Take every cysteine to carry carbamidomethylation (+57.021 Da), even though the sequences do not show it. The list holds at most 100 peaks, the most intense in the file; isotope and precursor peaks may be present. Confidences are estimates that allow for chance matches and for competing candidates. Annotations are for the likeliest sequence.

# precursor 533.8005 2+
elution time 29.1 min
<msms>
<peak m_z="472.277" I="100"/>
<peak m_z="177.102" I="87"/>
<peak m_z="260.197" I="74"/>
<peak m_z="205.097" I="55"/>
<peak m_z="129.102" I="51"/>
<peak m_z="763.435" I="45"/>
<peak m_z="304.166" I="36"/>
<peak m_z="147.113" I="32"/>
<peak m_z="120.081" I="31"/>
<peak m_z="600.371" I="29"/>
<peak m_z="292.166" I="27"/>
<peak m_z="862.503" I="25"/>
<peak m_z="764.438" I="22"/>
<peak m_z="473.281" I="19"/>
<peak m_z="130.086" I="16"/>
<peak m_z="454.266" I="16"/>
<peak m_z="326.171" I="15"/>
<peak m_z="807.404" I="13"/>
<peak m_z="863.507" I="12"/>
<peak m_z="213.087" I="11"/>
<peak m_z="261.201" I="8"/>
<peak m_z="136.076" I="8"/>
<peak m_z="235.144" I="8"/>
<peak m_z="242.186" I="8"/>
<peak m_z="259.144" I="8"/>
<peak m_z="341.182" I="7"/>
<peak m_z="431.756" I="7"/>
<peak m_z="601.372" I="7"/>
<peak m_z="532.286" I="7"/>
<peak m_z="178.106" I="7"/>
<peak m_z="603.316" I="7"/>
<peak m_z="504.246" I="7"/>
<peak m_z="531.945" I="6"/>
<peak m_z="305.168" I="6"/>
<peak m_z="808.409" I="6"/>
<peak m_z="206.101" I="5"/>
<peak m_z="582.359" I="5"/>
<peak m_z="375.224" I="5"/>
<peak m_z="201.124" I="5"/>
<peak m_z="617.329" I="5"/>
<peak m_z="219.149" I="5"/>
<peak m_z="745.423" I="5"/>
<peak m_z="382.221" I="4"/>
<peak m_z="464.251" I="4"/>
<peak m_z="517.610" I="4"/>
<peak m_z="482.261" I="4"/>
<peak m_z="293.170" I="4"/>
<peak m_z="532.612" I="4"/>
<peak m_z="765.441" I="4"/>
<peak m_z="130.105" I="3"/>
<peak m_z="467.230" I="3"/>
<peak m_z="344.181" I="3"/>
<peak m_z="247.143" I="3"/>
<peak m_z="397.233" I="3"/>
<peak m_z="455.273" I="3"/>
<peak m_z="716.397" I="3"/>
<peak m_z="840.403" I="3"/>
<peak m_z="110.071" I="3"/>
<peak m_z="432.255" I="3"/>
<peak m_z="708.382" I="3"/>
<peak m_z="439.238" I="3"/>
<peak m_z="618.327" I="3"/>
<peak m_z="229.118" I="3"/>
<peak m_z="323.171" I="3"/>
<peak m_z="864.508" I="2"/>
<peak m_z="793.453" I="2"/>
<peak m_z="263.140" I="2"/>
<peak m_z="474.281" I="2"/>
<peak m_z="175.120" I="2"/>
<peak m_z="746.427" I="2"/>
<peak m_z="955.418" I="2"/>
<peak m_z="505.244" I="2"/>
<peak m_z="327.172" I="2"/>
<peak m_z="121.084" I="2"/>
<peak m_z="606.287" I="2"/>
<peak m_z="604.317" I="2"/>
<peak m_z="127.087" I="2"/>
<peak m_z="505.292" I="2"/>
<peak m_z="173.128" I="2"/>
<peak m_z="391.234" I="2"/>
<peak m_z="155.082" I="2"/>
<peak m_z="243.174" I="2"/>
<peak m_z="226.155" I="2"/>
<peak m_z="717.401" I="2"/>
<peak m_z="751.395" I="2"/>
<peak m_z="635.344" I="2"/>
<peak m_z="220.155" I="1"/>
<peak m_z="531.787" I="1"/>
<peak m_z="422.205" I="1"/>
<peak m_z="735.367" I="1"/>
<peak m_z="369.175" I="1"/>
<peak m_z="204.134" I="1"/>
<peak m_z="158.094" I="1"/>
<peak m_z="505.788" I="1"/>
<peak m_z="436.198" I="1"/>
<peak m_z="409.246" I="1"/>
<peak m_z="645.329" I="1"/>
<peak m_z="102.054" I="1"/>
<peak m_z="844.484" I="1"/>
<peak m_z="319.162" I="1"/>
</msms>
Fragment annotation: 147.113 y1, 260.197 y2, 375.224 y3, 472.277 y4, 600.371 y5, 763.435 y6, 382.221 y6^2+, 862.503 y7, 431.756 y7^2+, 505.292 y8^2+, 205.097 b2, 304.166 b3, 467.230 b4, 807.404 b7, 129.102 y1-18, 130.086 y1-17, 242.186 y2-18, 243.174 y2-17, 454.266 y4-18, 582.359 y5-18, 745.423 y6-18, 177.102 a2, 201.124 int(DL-28), 213.087 int(PD), 219.149 int(FV-28), 226.155 int(KP), 229.118 int(DL), 235.144 int(VY-28), 247.143 int(FV), 263.140 int(VY), 292.166 int(YK), 326.171 int(PDL), 341.182 int(KPD), 391.234 int(VYK), 504.246 int(YKPD), 120.081 immonium F, 136.076 immonium Y, 121.084 immonium F iso1, 130.105 y1-18 iso1, 178.106 a2 iso1, 206.101 b2 iso1, 220.155 int(FV-28) iso1, 261.201 y2 iso1, 293.170 int(YK) iso1, 305.168 b3 iso1, 327.172 int(PDL) iso1, 432.255 y7^2+ iso1, 455.273 y4-18 iso1, 473.281 y4 iso1, 474.281 y4 iso2, 601.372 y5 iso1, 746.427 y6-18 iso1, 764.438 y6 iso1, 765.441 y6 iso2, 808.409 b7 iso1, 863.507 y7 iso1, 864.508 y7 iso2
Candidate peptides:
- GFVYKPDLK: 99%
Formula: C52H79N11O13; Mass error: +0.5 ppm; Matched intensity: 88%; Protein match: Fibrillin-1 (Fbn1, Q61554); Organism: Mus musculus; Precursor neutral mass: 1065.586 Da; Residues the ladder does not order: none

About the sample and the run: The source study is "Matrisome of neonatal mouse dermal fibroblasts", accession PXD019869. The sample is from Mus musculus. Sample details: material: extracellular matrix deposited by neonatal dermal fibroblasts; genotype: Spag17 heterozygous; extract: decellularized matrix, urea solubilized, deglycosylated, Lys-C/trypsin digest. Enzyme used for proteolysis: trypsin. The spectra were recorded on LTQ Orbitrap Velos.